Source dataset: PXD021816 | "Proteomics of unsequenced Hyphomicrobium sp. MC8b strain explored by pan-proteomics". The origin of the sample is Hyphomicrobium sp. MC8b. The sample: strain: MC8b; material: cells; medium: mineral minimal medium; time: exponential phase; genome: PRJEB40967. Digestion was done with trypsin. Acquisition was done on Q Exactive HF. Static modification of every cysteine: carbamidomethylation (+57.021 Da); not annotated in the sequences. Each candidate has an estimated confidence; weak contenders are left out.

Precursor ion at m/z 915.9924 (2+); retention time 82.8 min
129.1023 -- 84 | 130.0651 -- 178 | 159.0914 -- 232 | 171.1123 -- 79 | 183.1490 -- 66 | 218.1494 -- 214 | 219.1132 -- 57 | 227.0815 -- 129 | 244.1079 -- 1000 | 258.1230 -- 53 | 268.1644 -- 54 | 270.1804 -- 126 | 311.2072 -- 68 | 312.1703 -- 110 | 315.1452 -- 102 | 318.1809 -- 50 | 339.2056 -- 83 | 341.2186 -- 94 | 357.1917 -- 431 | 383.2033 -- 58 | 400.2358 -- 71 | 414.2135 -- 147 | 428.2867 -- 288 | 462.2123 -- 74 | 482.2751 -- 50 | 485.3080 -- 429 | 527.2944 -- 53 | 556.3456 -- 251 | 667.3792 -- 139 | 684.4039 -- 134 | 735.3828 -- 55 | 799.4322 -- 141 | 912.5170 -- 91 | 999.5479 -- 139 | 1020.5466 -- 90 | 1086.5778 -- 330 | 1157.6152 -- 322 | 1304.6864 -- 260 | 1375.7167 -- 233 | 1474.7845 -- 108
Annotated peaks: y1-H2O (129.1023), Imm-W (159.0914), internal GI (171.1123), y2 (218.1494), internal AF (219.1132), b2 (244.1079), internal GPI (268.1644), internal GIV (270.1804), internal VAF (318.1809), internal GIVA (341.2186), b3 (357.1917), y4 (428.2867), y5 (485.3080), b5 (527.2944), y6 (556.3456), y7-NH3 (667.3792), y7 (684.4039), y8 (799.4322), y9 (912.5170), y10 (999.5479), y11 (1086.5778), y12 (1157.6152), y13 (1304.6864), y14 (1375.7167), y15 (1474.7845)
Interpretation: WGIVAFASSLDQAGPIAK
Estimated probability: 0.99
Runners-up: none close
Mods: none
Formula: C85H131N21O24
Theoretical neutral mass: 1829.9676 Da
Mass error: +1.5 ppm
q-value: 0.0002
Precursor neutral mass: 1829.970 Da